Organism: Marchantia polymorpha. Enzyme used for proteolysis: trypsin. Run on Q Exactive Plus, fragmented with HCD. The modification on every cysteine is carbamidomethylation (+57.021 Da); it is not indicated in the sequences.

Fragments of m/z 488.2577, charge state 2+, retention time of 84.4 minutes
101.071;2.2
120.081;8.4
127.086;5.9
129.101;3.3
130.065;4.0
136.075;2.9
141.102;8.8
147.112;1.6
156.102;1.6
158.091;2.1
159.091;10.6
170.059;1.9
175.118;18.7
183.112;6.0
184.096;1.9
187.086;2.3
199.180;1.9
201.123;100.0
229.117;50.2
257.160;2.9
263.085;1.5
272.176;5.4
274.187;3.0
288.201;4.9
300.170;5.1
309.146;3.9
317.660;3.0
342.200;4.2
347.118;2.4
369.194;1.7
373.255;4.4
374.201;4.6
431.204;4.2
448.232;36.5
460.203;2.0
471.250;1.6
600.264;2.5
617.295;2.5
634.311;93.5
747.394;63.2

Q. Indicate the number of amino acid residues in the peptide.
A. Length: 7 residues.

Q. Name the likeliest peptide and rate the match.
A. {"DLLWCLR": "confident"}

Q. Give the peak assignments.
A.
158.091,y1-NH3
159.091,imm(W)
175.118,y1
201.123,a2
229.117,b2
272.176,int LW-CO
288.201,y2
300.170,int LW
309.146,y4-NH3^2+
317.660,y4^2+
342.200,b3
347.118,int WC
374.201,y5^2+
431.204,y3-NH3
448.232,y3
460.203,int LWC
634.311,y4
747.394,y5

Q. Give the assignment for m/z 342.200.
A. For m/z 342.200, the assignment is b3: the first 3 residues (DLL), charge 1+.

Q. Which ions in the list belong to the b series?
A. b2 and b3.